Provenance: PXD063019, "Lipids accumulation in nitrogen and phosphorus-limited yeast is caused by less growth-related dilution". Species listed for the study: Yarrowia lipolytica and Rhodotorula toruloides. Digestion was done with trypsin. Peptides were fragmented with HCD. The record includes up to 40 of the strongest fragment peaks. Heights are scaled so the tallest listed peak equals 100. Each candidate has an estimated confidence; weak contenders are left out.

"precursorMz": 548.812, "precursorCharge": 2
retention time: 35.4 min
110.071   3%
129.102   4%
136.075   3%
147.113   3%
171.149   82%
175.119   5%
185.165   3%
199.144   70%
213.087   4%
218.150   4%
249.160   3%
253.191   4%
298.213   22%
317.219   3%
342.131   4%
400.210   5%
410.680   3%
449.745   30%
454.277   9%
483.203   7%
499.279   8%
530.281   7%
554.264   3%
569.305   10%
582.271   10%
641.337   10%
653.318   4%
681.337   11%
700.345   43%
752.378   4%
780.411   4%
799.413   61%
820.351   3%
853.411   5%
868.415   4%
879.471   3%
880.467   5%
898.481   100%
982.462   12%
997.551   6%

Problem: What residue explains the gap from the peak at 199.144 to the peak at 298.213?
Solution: Gap: 99.069 | Match: valine (V) | Residue mass: 99.068

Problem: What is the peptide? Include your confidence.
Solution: VVVVMDHVAK [0.99]

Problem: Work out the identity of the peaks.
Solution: imm H 110.071, y1-H2O 129.102, y1 147.113, a2 171.149, b2 199.144, y2 218.150, b3 298.213, y3 317.219, y7++ 400.210, y8++ 449.745, y4 454.277, internal VMDH 483.203, y9++ 499.279, y5 569.305, y6 700.345, b7 780.411, y7 799.413, b8 879.471, y8-H2O 880.467, y8 898.481, y9 997.551

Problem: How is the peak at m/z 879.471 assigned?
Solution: The m/z 879.471 peak is b8, meaning the first 8 residues (VVVVMDHV), charge 1+.

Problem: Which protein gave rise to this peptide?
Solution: Succinyl-CoA:3-ketoacid-coenzyme A transferase (Rt10032_c04g2051, A0A511KF43, Rhodotorula toruloides), residues 713 to 722; it is shared, with other genes numbering 2.

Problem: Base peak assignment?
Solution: m/z 898.481: y8, the last 8 residues (VVMDHVAK), charge 1+.

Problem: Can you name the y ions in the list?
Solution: y1, y2, y3, y4, y5, y6, y7, y8 and y9.